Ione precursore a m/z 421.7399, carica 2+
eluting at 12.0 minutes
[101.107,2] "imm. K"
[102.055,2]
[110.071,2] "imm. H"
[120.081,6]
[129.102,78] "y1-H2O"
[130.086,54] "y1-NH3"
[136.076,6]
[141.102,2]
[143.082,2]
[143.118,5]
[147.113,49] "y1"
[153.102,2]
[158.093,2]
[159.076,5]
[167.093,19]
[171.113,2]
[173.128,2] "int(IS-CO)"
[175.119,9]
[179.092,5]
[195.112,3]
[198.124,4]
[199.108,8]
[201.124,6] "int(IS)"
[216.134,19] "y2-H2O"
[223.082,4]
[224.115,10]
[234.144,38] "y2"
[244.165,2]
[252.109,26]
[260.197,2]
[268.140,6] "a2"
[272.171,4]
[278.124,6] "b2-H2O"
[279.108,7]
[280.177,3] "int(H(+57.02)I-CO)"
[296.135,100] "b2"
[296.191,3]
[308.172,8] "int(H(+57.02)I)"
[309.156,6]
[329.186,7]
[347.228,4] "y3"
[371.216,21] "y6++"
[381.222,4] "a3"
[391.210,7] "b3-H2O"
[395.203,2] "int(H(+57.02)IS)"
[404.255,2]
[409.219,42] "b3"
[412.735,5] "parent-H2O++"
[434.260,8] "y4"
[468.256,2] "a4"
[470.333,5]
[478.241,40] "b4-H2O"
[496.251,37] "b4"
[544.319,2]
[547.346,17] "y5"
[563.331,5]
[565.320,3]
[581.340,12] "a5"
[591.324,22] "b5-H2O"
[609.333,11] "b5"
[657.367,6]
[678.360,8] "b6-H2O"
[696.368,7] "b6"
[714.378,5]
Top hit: TH(+57.02)ISISK
P(correct): 50%
Runners-up: (+57.02)-THISISK 25%
Localization is not certain.
Measured neutral mass: 841.465 Da

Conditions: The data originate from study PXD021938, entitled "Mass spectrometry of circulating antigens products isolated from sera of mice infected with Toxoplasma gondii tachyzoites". The study looks for circulating Toxoplasma gondii antigens in the serum of mice with acute infection with the virulent RH strain. Serum taken 60 h after challenge was immunoprecipitated with anti-excretory-secretory antigen serum and the pulled-down proteins were identified by LC-MS/MS. The single run holds this one pull-down. Sample conditions: organism: Mus musculus infected with Toxoplasma gondii; material: serum; treatment: infection with T. gondii RH tachyzoites; time: 60 h post-infection; extract: immunoprecipitation with anti-ESA mouse serum, SDS-PAGE. Proteins were subjected to digestion with trypsin. Measured on Q Exactive HF.